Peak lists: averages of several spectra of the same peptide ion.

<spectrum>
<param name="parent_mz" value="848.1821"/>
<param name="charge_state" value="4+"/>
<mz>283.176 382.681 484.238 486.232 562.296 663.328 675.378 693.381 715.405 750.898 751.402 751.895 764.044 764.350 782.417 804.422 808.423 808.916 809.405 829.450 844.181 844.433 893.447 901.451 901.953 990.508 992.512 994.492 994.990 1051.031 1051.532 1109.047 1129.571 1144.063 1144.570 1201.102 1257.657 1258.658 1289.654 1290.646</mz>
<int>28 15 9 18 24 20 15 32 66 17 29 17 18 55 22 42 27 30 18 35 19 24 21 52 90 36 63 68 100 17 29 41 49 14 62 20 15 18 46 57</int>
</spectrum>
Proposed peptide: Q[Gln->pyro-Glu]PPGKALEWLADIWWDDKKHYNPSLKDR [0.99]
Modified residues: cyclisation to pyroglutamate on Q1; Formula: C158H229N41O43; Calculated monoisotopic mass: 3388.6993 Da; Bond coverage: 15 of 27; Order not fixed by the main ion series: Q1-A6, A11-D12, W15-D16, P23-R28
Fragment assignments: 283.176 -> int PGK, 486.232 -> int WLAD, 562.296 -> b6, 663.328 -> y15³⁺, 675.378 -> b7, 693.381 -> y11²⁺, 715.405 -> y6, 750.898 -> y12²⁺, 751.402 -> y12²⁺ isotope, 751.895 -> y12²⁺ 2nd isotope, 804.422 -> b8, 829.450 -> y7, 901.451 -> y14²⁺, 901.953 -> y14²⁺ isotope, 990.508 -> b9, 992.512 -> y8, 994.492 -> y15²⁺, 994.990 -> y15²⁺ isotope, 1051.031 -> y16²⁺, 1051.532 -> y16²⁺ isotope, 1129.571 -> y9, 1144.063 -> y18²⁺, 1257.657 -> y10, 1258.658 -> y10 isotope, 1289.654 -> b12, 1290.646 -> b12 isotope

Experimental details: Precursor fragmentation: HCD.